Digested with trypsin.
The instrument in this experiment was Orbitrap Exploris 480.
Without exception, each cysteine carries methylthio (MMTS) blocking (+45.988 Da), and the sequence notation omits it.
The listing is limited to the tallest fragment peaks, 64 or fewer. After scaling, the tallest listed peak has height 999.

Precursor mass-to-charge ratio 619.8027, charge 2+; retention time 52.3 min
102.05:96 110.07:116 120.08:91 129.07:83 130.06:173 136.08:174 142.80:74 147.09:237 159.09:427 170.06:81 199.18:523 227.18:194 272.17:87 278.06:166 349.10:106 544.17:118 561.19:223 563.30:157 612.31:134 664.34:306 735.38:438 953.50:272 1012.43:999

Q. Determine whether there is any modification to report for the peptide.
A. No modification to report.

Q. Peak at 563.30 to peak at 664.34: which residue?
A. Spacing 101.04 -> threonine (T), residue mass 101.05.

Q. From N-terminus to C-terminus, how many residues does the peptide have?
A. Peptide length = 11 residues.

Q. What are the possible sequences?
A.
#1 LICQATGFSPR 99%

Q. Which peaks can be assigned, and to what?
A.
120.08: imm(F)
199.18: a2+
227.18: b2+
272.17: y2+
278.06: internal CQ
349.10: internal CQA
563.30: y5+
664.34: y6+
735.38: y7+
1012.43: y9+

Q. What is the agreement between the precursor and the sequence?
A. Expected m/z 619.8047; deviation -3.1 ppm.

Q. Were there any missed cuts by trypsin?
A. Missed cleavages: none.